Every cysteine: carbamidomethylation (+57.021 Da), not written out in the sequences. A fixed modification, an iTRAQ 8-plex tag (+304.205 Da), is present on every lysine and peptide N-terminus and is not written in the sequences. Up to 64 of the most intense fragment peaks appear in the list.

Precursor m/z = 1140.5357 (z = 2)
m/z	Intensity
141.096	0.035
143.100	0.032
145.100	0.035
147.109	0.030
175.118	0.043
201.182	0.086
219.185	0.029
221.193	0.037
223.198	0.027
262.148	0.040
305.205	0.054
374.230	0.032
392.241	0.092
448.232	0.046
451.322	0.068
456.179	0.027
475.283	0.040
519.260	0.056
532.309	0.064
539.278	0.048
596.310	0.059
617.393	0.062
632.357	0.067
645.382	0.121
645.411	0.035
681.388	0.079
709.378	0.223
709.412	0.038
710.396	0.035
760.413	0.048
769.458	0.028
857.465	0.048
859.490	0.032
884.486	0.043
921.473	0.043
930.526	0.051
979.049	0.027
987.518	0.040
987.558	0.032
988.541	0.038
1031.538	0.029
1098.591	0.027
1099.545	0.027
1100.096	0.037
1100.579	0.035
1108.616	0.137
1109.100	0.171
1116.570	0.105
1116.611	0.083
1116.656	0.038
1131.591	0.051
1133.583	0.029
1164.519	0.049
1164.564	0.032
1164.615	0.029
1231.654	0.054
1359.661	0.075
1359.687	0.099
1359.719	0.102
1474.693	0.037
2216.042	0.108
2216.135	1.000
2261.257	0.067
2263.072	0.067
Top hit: SM[Oxidation]GLPDQDEGAVQLAWSR, 0.99
Molecular formula: C90[13C]7H154N27[15N]O33S
Precursor error: -25.9 ppm
Bonds covered: 16 of 17
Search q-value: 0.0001
Taxon: Arachis hypogaea
Ion assignments: y1 at 175.118, y2 at 262.148, b1 at 392.241, y3 at 448.232, b2-CH4SO at 475.283, y4 at 519.260, b2 at 539.278, b3 at 596.310, y5 at 632.357, b4-CH4SO at 645.382, a4 at 681.388, b4 at 709.378, y6 at 760.413, b6-CH4SO at 857.465, y7 at 859.490, b6 at 921.473, y8 at 930.526, y9 at 987.518, y10-NH3 at 1099.545, y10 at 1116.570, b8 at 1164.564, y12 at 1359.661, y13 at 1474.693

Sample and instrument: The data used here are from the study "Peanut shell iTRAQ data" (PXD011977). Material from Arachis hypogaea was analysed. Conditions of this sample: run type: fraction series; material: shell; extract: high-pH reversed-phase peptide fraction; itraq channels: mixed treatment conditions. Digested with trypsin. For these measurements the instrument was TripleTOF 5600.